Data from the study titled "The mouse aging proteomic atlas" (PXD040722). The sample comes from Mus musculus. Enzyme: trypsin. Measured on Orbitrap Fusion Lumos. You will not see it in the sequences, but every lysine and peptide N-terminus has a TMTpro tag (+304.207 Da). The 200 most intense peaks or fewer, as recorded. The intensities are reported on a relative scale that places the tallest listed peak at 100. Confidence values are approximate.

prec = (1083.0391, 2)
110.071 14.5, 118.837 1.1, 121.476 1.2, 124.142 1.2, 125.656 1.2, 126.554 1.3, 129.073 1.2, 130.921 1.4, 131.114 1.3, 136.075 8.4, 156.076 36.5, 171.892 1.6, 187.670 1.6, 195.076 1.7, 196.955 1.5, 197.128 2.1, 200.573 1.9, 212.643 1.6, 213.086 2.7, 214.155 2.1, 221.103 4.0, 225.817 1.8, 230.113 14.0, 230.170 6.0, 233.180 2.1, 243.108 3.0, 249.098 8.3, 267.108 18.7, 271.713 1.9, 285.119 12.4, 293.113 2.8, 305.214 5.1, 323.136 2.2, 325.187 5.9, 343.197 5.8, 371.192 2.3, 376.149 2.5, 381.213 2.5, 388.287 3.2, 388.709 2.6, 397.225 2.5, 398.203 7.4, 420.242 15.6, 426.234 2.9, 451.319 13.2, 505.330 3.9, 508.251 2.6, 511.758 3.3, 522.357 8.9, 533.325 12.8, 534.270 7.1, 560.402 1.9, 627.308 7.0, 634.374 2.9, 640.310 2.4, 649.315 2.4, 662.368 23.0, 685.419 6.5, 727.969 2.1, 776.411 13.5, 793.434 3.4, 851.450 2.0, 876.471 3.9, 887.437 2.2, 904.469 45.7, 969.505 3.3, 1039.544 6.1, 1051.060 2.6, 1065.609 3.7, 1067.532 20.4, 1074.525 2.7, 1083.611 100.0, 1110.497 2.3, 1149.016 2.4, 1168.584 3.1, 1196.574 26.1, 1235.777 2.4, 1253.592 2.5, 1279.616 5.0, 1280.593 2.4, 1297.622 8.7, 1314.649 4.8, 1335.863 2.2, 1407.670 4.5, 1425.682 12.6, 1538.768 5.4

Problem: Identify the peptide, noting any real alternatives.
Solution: DIENQYETQITQIEH - almost certain

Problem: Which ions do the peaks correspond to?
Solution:
* 156.076 = y1
* 285.119 = y2
* 398.203 = y3
* 627.308 = y5
* 969.505 = y8
* 420.242 = b1
* 533.325 = b2
* 662.368 = b3
* 776.411 = b4
* 904.469 = b5
* 1067.532 = b6
* 1196.574 = b7
* 1297.622 = b8
* 1425.682 = b9
* 1538.768 = b10
* 267.108 = y2-H2O
* 508.251 = y4-H2O
* 887.437 = b5-NH3
* 1279.616 = b8-H2O
* 1280.593 = b8-NH3
* 1407.670 = b9-H2O
* 505.330 = a2
* 634.374 = a3
* 876.471 = a5
* 1168.584 = a7
* 1074.525 = precursor-NH3^2
* 230.113 = TQ internal
* 243.108 = NQ internal
* 293.113 = YE internal
* 325.187 = TQI-H2O internal
* 343.197 = TQI internal
* 371.192 = QIE internal
* 110.071 = imm(H)
* 136.075 = imm(Y)
* 305.214 = whole tag